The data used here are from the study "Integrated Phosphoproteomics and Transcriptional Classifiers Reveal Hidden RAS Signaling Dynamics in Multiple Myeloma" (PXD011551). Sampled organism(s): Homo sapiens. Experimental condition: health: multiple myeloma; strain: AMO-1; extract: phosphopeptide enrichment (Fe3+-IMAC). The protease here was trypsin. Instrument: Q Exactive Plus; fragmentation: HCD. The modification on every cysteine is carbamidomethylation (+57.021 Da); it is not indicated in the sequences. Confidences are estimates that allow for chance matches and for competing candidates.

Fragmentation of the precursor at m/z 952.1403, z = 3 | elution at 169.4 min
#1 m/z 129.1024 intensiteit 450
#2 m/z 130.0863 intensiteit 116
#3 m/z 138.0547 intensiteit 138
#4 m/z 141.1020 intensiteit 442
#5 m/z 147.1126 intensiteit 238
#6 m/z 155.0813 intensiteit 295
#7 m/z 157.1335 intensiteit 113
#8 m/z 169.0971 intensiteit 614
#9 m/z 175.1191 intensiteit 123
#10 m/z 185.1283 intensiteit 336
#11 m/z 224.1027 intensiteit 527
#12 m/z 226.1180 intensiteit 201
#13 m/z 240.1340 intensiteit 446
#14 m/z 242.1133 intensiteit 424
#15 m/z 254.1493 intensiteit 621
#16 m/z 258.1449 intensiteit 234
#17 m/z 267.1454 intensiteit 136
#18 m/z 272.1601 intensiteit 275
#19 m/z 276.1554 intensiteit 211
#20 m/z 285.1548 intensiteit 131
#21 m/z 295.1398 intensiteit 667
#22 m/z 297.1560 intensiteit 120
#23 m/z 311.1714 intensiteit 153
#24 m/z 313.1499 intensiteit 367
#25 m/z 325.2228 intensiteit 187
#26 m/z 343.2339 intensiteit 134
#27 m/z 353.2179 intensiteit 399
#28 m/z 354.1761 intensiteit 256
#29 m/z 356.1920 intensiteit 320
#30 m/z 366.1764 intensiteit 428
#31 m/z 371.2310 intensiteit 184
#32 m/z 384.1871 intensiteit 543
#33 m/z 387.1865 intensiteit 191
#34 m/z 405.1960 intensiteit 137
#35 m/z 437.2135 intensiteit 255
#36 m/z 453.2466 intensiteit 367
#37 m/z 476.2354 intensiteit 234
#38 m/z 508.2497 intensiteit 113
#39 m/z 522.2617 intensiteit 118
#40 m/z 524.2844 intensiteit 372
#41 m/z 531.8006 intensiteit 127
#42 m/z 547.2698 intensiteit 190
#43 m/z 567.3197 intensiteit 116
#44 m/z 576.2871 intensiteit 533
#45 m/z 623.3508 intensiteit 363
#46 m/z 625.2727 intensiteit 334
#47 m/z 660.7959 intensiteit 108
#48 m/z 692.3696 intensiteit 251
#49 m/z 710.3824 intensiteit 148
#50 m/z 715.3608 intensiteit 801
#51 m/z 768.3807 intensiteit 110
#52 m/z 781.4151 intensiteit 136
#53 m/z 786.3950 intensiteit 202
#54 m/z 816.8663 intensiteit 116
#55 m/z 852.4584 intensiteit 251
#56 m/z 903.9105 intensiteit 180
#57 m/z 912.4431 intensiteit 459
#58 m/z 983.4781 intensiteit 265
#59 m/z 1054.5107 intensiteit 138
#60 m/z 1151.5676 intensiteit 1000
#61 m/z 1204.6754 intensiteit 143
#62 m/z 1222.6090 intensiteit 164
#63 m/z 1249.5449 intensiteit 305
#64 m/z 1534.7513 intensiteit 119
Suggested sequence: LASVPAGGAVAVSAAPGSAAPAAGS(ph)APAAAEEK
Match confidence: 0.99
Not ruled out: -
Intensity explained: 76% | Backbone bonds with an ion: 13 of 32 | Protein: Large ribosomal subunit protein P2 (RPLP2, P05387) | Order not fixed by the main ion series: L1-A2, P5-A15, P16-A19, P21-S25, P27-A28
Fragment matches:
#1 m/z 129.1024 intensiteit 450 y1-H2O
#2 m/z 130.0863 intensiteit 116 y1-NH3
#3 m/z 138.0547 intensiteit 138 unknown
#4 m/z 141.1020 intensiteit 442 internal PA-CO
#5 m/z 147.1126 intensiteit 238 y1
#6 m/z 155.0813 intensiteit 295 internal PG
#7 m/z 157.1335 intensiteit 113 a2
#8 m/z 169.0971 intensiteit 614 internal PA
#9 m/z 175.1191 intensiteit 123 unknown
#10 m/z 185.1283 intensiteit 336 b2
#11 m/z 224.1027 intensiteit 527 internal PGS-H2O
#12 m/z 226.1180 intensiteit 201 internal PAG
#13 m/z 240.1340 intensiteit 446 internal AAP
#14 m/z 242.1133 intensiteit 424 internal PGS
#15 m/z 254.1493 intensiteit 621 b3-H2O
#16 m/z 258.1449 intensiteit 234 y2-H2O
#17 m/z 267.1454 intensiteit 136 unknown
#18 m/z 272.1601 intensiteit 275 b3
#19 m/z 276.1554 intensiteit 211 y2
#20 m/z 285.1548 intensiteit 131 internal GGAV
#21 m/z 295.1398 intensiteit 667 unknown
#22 m/z 297.1560 intensiteit 120 internal AAPG
#23 m/z 311.1714 intensiteit 153 internal AAPA
#24 m/z 313.1499 intensiteit 367 internal APGS
#25 m/z 325.2228 intensiteit 187 unknown
#26 m/z 343.2339 intensiteit 134 a4
#27 m/z 353.2179 intensiteit 399 b4-H2O
#28 m/z 354.1761 intensiteit 256 internal PAGGA
#29 m/z 356.1920 intensiteit 320 unknown
#30 m/z 366.1764 intensiteit 428 unknown
#31 m/z 371.2310 intensiteit 184 b4
#32 m/z 384.1871 intensiteit 543 internal PGSAA
#33 m/z 387.1865 intensiteit 191 y3-H2O
#34 m/z 405.1960 intensiteit 137 y3
#35 m/z 437.2135 intensiteit 255 unknown
#36 m/z 453.2466 intensiteit 367 internal PAGGAV
#37 m/z 476.2354 intensiteit 234 y4
#38 m/z 508.2497 intensiteit 113 unknown
#39 m/z 522.2617 intensiteit 118 unknown
#40 m/z 524.2844 intensiteit 372 unknown
#41 m/z 531.8006 intensiteit 127 unknown
#42 m/z 547.2698 intensiteit 190 y5
#43 m/z 567.3197 intensiteit 116 unknown
#44 m/z 576.2871 intensiteit 533 y13-H3PO4++
#45 m/z 623.3508 intensiteit 363 unknown
#46 m/z 625.2727 intensiteit 334 y13++
#47 m/z 660.7959 intensiteit 108 y14++
#48 m/z 692.3696 intensiteit 251 unknown
#49 m/z 710.3824 intensiteit 148 unknown
#50 m/z 715.3608 intensiteit 801 y7
#51 m/z 768.3807 intensiteit 110 y8-H2O
#52 m/z 781.4151 intensiteit 136 unknown
#53 m/z 786.3950 intensiteit 202 y8
#54 m/z 816.8663 intensiteit 116 y18++
#55 m/z 852.4584 intensiteit 251 unknown
#56 m/z 903.9105 intensiteit 180 unknown
#57 m/z 912.4431 intensiteit 459 y10-H3PO4
#58 m/z 983.4781 intensiteit 265 y11-H3PO4
#59 m/z 1054.5107 intensiteit 138 y12-H3PO4
#60 m/z 1151.5676 intensiteit 1000 y13-H3PO4
#61 m/z 1204.6754 intensiteit 143 b15-H2O
#62 m/z 1222.6090 intensiteit 164 y14-H3PO4
#63 m/z 1249.5449 intensiteit 305 y13
#64 m/z 1534.7513 intensiteit 119 y18-H3PO4